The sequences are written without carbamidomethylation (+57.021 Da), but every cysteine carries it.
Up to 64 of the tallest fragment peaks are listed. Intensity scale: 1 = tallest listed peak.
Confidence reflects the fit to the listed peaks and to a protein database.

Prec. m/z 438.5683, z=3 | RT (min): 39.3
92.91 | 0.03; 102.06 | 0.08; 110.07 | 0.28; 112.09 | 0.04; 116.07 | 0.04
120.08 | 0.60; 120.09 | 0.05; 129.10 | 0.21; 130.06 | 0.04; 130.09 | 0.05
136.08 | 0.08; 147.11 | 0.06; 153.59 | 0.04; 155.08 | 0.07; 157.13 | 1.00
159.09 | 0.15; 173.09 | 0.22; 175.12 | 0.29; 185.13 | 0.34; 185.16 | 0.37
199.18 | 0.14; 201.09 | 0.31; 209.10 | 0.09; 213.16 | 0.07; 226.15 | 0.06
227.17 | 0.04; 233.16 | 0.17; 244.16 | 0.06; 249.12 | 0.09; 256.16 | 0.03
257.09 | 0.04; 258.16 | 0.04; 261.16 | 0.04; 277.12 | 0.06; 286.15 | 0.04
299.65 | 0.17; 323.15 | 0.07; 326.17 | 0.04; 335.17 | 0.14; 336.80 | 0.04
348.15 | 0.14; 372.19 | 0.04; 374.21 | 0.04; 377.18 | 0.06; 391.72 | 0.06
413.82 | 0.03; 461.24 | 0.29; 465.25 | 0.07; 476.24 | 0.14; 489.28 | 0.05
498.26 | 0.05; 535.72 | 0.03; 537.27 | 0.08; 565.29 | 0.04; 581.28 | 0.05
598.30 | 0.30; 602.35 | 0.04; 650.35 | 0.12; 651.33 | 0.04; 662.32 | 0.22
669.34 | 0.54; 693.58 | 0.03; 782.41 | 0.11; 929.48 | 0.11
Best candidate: ALAEFIAHSQAR, confident
Modifications: none; Error: -4.3 ppm; Explained intensity: 68%; From protein: Putative Cytochrome P450 (NITMOv2_0520, A0A0K2G7L5); Protein positions: 245-256; Protein's organism: Nitrospira moscoviensis; Precursor neutral mass: 1312.683 Da
Identified fragments: 157.13: a2; 120.08: Imm-F; 669.34: y6; 185.13: b2; 201.09: internal AE; 598.30: y5; 175.12: y1; 461.24: y4; 110.07: Imm-H; 173.09: internal AE-CO; 233.16: internal FI-CO; 299.65: y5 2+; 335.17: y6 2+; 348.15: internal AEF; 782.41: y7; 929.48: y8; 209.10: internal AH; 249.12: internal EF-CO; 102.06: Imm-E; 465.25: y8 2+; 391.72: y7 2+; 277.12: internal EF; 581.28: y5-NH3; 261.16: internal FI; 112.09: Imm-R-NH3; 565.29: y10 2+; 326.17: y6-H2O 2+; 651.33: y6-H2O; 374.21: y3; 256.16: b3

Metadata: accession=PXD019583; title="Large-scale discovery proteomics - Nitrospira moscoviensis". Sampled organism(s): Nitrospira moscoviensis. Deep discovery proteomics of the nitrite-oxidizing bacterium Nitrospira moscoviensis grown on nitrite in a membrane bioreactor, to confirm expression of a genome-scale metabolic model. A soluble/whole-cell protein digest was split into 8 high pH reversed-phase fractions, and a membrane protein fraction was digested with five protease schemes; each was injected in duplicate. Sample details: run type: fraction series; strain: M-1; genome: NZ_CP011801.1; material: cells; medium: NOB mineral salts medium with nitrite; setting: membrane bioreactor, steady state; extract: soluble protein fraction, high pH reversed-phase fractionated; fraction: high pH fraction 6. Proteins were subjected to digestion with trypsin. The instrument was Q Exactive.